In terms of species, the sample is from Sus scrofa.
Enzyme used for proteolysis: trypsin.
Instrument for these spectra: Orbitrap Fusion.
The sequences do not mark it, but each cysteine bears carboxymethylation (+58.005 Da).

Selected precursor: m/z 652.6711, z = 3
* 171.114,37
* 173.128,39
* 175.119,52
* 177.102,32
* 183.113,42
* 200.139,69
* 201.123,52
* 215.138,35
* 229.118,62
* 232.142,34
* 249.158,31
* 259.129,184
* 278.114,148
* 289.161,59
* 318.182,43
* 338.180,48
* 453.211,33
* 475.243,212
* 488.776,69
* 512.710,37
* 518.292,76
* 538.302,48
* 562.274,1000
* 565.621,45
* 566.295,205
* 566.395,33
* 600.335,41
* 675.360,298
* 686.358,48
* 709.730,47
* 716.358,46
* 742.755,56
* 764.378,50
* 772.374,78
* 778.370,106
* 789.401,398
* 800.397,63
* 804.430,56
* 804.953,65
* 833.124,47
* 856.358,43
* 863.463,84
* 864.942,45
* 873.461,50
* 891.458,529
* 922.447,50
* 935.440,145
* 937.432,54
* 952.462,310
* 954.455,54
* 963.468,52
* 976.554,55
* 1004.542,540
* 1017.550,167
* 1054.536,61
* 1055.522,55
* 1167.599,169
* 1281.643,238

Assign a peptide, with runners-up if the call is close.
LDSLHPDLIYNISWNR
Match confidence: 0.99

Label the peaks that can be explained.
175.119 = y1, 201.123 = a2, 229.118 = b2, 278.114 = internal-YN, 289.161 = y2, 338.180 = y5^2, 453.211 = internal-DSLH, 475.243 = y3, 538.302 = a5, 562.274 = y4, 566.295 = b5, 675.360 = y5, 716.358 = internal-PDLIYN, 764.378 = y12^2, 772.374 = y6-NH3, 778.370 = b7, 789.401 = y6, 863.463 = a8, 873.461 = b8-H2O, 891.458 = b8, 935.440 = y7-NH3, 952.462 = y7, 1004.542 = b9, 1167.599 = b10, 1281.643 = b11

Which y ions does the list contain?
y1, y2, y3, y4, y5, y6, y7 and y12.